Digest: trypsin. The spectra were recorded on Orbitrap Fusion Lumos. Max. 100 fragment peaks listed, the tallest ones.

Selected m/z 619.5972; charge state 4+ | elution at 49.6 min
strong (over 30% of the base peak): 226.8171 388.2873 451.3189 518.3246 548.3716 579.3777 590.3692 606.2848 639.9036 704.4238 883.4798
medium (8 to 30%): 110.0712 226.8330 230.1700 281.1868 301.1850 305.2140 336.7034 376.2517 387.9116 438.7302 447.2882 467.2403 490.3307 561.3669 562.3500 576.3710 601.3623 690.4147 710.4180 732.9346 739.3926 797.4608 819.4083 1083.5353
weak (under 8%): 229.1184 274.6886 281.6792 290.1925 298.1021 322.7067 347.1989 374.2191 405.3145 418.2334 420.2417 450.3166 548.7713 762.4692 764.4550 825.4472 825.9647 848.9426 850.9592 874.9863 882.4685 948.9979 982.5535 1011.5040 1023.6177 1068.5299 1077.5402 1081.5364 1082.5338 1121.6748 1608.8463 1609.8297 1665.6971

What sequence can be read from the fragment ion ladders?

The precursor ion (m/z 619.5972, charge 4+) has a neutral mass of 2474.360 Da.

Stepping through the y ions from the C-terminus, beginning from water plus a proton (19.018):
y1 451.3189: +432.3011 = K(+304.21)
y2 579.3777: +128.0588 = Q
y3 710.4180: +131.0403 = M
y4 825.4472: +115.0292 = D
y5 882.4685: +57.0213 = G
y6 1011.5040: +129.0355 = E
y7 1068.5299: +57.0259 = G
The last y ion falls 1406.84 short of MH+, which corresponds to an unread stretch

b ions read from the N-terminal end; the starting point is a proton (1.007):
b1 376.2517: +375.2444 = A with the terminal +304.21
b2 447.2882: +71.0365 = A
b3 518.3246: +71.0364 = A
b5 690.4147: +172.0901 = possibly A + T (order not shown)

The complement of y 1068.5299 lies 717.43 from b 690.4147: an unread stretch

Reading, N- to C-terminus: (tmtpro)-AAA(172.0901 Da)(717.43 Da)GEGDMQK(tmtpro) (unresolved stretches are given as masses).

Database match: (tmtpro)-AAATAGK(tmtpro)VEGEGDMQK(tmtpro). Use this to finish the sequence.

Gap 172.0901 -> TA (172.085)
Gap 717.43 -> GK(tmtpro)VE (717.435)
Its calculated mass is 2474.362 Da, and the precursor gives 2474.360.

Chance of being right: 0.99
Assignments:
* 451.3189 = y1
* 590.3692 = b7^2+
* 579.3777 = y2
* 639.9036 = b8^2+
* 704.4238 = b9^2+
* 518.3246 = b3
* 883.4798 = b13^2+
* 562.3500 = y2-NH3
* 305.2140 = tag ion
* 447.2882 = b2
* 601.3623 = b4-H2O
* 797.4608 = b11^2+
* 376.2517 = b1
* 561.3669 = y2-H2O
* 490.3307 = a3
* 710.4180 = y3
* 690.4147 = b5
* 732.9346 = b10^2+
* 882.4685 = y5
* 347.1989 = y3-NH3^2+
* 1068.5299 = y7
* 281.6792 = y2-NH3^2+
* 825.9647 = b12^2+
* 825.4472 = y4
* 229.1184 = int(VE)
* 948.9979 = b14^2+
* 1011.5040 = y6
* 290.1925 = y2^2+